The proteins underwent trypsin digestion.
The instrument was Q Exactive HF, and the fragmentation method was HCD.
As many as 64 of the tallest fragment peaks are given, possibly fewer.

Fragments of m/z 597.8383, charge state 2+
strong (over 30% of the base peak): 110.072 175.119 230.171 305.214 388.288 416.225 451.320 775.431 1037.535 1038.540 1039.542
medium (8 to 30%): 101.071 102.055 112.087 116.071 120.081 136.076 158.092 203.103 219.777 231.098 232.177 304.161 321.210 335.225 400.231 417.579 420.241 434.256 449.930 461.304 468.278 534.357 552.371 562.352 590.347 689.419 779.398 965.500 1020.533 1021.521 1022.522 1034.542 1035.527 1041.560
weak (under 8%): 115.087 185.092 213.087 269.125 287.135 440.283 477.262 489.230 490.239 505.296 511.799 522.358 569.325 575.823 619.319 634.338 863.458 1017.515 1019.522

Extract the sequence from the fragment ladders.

The precursor is at m/z 597.8383, its charge is 2+, and its neutral mass is 1193.662 Da.

Reading the y ions from the C-terminus, with water plus a proton (19.018) as the start:
y1 175.119: +156.101 = R
y2 304.161: +129.042 = E
y? 775.431: +471.270 = a gap, not read here
End of the y ladder to MH+: 419.24 = D with the terminal +304.21

b ions in order from the N-terminus, measured from a proton (1.007):
b1 420.241: +419.234 = D with the terminal +304.21
b2 477.262: +57.021 = G
b3 590.347: +113.085 = L/I
b4 689.419: +99.072 = V

b 689.419 plus y 304.161 differs from the neutral mass plus two protons by 202.10 = possibly A + M, or T + T

The steps fix (tmtpro)-DGLV<202.10>ER, where a mass stands for residues that they leave open. L = Leu or Ile.

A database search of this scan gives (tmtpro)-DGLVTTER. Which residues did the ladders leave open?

202.10: TT, 202.095 by calculation
Total: 1193.658 Da calculated, 1193.662 Da from the precursor.

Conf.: almost certain
Ions assigned:
imm(E) 102.055
imm(R-NH3) 112.087
y1-NH3 158.092
y1 175.119
y2-NH3 287.135
y2 304.161
whole tag 305.214
b1 420.241
b2 477.262
y4-NH3 489.230
a3 562.352
b3 590.347
b4 689.419
y7 775.431